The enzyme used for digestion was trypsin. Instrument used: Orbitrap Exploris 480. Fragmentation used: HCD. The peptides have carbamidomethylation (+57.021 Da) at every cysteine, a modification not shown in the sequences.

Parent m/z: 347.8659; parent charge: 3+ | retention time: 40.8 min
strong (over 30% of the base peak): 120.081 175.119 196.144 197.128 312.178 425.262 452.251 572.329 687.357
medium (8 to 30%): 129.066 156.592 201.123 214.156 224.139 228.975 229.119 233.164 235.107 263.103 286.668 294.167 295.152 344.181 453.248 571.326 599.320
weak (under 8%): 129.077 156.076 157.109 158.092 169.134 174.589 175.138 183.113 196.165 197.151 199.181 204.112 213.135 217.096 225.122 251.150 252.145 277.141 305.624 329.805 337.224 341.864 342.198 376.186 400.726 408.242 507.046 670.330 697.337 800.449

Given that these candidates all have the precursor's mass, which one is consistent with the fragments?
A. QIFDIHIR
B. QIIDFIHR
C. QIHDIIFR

B, peptide QIIDFIHR. Matched b and y fragment ions: 5 for A, 10 for B and 3 for C.

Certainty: 0.99
Peak annotations: y_2 at 312.178, imm F at 120.081, y_5 at 687.357, y_1 at 175.119, y_3 at 425.262, b_4-H2O at 452.251, y_4 at 572.329, int(DF-CO) at 235.107, y_5²⁺ at 344.181, b_2-H2O at 224.139, y_4²⁺ at 286.668, y_2²⁺ at 156.592, int(ID) at 229.119, a_2 at 214.156, b_5-H2O at 599.320, int(ID-CO) at 201.123, y_2-H2O at 294.167, y_2-NH3 at 295.152, int(DF) at 263.103, b_3-H2O at 337.224, y_3²⁺ at 213.135, parent-H2O³⁺+i at 342.198, parent-H2O³⁺ at 341.864, y_1-NH3 at 158.092, y_6²⁺ at 400.726, y_1-H2O at 157.109, y_5-NH3 at 670.330, int(IDF) at 376.186, int(IH) at 251.150, b_2-NH3 at 225.122